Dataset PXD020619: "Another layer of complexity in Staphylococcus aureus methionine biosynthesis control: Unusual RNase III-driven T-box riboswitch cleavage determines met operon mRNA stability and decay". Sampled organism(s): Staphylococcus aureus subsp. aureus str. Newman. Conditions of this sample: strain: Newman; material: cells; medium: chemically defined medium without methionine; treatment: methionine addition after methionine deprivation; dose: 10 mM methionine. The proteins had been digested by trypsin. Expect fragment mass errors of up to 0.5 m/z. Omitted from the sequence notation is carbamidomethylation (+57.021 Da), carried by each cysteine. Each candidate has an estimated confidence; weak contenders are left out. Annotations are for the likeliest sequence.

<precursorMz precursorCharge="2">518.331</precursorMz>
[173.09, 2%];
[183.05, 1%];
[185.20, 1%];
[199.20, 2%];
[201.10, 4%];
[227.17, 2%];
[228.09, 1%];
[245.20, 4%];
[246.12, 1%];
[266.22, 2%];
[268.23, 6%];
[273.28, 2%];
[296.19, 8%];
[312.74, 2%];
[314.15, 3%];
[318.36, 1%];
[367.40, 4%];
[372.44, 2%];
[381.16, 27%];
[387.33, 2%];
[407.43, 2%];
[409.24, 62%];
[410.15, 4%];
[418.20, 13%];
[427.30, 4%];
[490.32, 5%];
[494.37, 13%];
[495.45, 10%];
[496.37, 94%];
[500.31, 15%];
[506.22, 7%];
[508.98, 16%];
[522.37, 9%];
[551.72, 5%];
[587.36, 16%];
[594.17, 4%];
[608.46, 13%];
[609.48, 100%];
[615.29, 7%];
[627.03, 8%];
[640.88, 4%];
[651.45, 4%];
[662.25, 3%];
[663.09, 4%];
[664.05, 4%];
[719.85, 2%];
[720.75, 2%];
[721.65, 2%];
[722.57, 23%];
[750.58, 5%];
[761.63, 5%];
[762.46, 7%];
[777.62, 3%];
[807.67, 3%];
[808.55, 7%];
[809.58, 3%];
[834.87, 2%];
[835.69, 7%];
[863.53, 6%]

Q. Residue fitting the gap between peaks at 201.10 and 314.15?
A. Observed 113.05, residue mass 113.08, matched to leucine or isoleucine (L/I).

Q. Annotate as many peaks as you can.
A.
  609.48 y5
  496.37 y4
  409.24 b4-H2O or y7-H2O 2+
  722.57 y6
  418.20 y7 2+
  522.37 b5-H2O
  296.19 b3-H2O
  835.69 y7
  268.23 y2
  863.53 b8-H2O
  750.58 b7-H2O
  427.30 b4
  367.40 y3
  201.10 b2
  651.45 b6-H2O
  314.15 b3
  173.09 a2

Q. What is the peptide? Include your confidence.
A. EALLIEVLK[Label:13C(6)15N(2)]
Confidence: 99%

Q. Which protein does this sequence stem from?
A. D-isomer specific 2-hydroxyacid dehydrogenase family protein (NWMN_1754, A0A0H3KDL7), residues 234 to 242.

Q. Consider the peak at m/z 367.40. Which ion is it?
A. It is y3 at m/z 367.40: the last 3 residues (VLK), charge 1+.

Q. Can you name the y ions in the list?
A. y2, y3, y4, y5, y6 and y7.

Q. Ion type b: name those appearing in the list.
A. b2, b3 and b4.